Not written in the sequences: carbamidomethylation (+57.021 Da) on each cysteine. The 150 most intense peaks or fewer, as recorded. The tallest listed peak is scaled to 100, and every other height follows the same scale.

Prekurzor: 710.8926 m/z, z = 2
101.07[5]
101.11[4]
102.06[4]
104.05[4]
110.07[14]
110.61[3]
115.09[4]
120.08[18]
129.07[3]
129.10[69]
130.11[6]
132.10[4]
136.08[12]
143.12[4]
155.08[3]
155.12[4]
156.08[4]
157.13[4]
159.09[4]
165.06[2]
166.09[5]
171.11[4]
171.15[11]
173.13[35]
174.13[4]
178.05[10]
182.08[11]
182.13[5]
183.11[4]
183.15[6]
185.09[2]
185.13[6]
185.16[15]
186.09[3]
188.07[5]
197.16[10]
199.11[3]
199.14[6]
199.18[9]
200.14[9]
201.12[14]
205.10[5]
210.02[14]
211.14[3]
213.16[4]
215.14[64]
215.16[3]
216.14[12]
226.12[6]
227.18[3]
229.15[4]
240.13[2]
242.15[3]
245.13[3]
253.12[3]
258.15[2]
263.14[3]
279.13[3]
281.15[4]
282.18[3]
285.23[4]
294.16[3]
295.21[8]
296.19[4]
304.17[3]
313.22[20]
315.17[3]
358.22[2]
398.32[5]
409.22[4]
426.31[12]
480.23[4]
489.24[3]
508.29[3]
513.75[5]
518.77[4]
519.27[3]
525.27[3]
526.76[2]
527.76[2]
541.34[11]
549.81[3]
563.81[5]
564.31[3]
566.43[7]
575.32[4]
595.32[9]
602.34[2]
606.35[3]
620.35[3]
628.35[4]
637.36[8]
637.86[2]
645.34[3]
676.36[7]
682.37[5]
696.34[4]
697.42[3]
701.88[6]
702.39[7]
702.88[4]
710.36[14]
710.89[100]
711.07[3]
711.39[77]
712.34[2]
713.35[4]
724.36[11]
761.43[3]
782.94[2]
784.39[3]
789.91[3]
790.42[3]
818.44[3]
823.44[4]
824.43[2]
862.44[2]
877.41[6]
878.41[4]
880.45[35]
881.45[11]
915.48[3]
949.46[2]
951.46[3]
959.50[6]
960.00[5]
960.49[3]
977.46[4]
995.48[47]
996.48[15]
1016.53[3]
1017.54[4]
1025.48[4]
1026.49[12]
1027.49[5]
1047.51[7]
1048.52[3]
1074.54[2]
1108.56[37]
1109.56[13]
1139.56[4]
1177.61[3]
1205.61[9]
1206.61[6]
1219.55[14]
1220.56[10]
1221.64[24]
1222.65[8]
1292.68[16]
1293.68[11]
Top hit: KAIIDGVESVSRF (confident)
Mods: none | Molecular formula: C63H105N17O20 | Protein: Receptor-type tyrosine-protein phosphatase zeta (PTPRZ1, P23471) | Stretches of unproven order: S11-R12
Matched peaks: 166.09 (y1), 409.22 (y3), 508.29 (y4), 595.32 (y5), 724.36 (y6), 823.44 (y7), 880.45 (y8), 995.48 (y9), 1108.56 (y10), 1221.64 (y11), 1292.68 (y12), 200.14 (b2), 313.22 (b3), 426.31 (b4), 541.34 (b5), 697.42 (b7), 628.35 (b12++), 862.44 (y8-H2O), 977.46 (y9-H2O), 489.24 (y9-H2O++), 182.13 (b2-H2O), 183.11 (b2-NH3), 295.21 (b3-H2O), 296.19 (b3-NH3), 101.11 (a1), 285.23 (a3), 701.88 (prec-H2O++), 702.39 (prec-NH3++), 710.89 (prec++), 102.06 (imm. E), 120.08 (imm. F), 702.88 (prec-NH3++ M+1), 711.39 (prec++ M+1), 881.45 (y8 M+1), 996.48 (y9 M+1), 1109.56 (y10 M+1), 1222.65 (y11 M+1), 1293.68 (y12 M+1)

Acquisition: The sample analysed here came from Homo sapiens. Sarkosyl-insoluble filaments, HFIP disassembly, urea, reduction/alkylation, chymotrypsin digestion, STAGE-tip fractionation (5-60% MeCN), nanoLC C18, Q Exactive Plus, DDA top15. Sample details: material: prefrontal cortex, sarkosyl-insoluble filament extract; clinical group: FTLD-TDP type C; extract: sarkosyl-insoluble, chymotrypsin digest; fraction: 4. Cleaved with chymotrypsin. Peptides were fragmented with HCD and the spectra were recorded on Q Exactive Plus.